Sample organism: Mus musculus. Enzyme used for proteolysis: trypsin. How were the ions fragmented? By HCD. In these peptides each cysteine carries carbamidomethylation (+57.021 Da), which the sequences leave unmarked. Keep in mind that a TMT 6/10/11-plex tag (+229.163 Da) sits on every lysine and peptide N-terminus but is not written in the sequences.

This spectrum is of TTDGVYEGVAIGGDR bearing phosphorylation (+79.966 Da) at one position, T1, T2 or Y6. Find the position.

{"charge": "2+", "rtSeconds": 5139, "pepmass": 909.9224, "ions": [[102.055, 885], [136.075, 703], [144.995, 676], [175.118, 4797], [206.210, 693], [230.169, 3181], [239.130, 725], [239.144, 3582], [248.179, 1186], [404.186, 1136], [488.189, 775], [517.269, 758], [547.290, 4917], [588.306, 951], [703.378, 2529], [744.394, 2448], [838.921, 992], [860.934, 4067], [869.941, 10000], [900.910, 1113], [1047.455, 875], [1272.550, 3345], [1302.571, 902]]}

Ion(s) b3 at 547.290, b5 at 703.378 and y12 at 1272.550: match for Y6, no match for T2. Take b3 at 547.290, b5 at 703.378 and y12 at 1272.550: this evidence fits Y6 and not T1. The answer is Y6, corresponding to TTDGVY[Phospho]EGVAIGGDR.

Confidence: near certain, 99%
Assignments: y1 (175.118), y4 (404.186), y5 (517.269), y6 (588.306), y8 (744.394), y12 (1272.550), b3 (547.290), b5 (703.378), b10 (1302.571), prec-H3PO4^2 (860.934), prec-H2O^2 (900.910), imm E (102.055), imm Y (136.075), intact tag (230.169)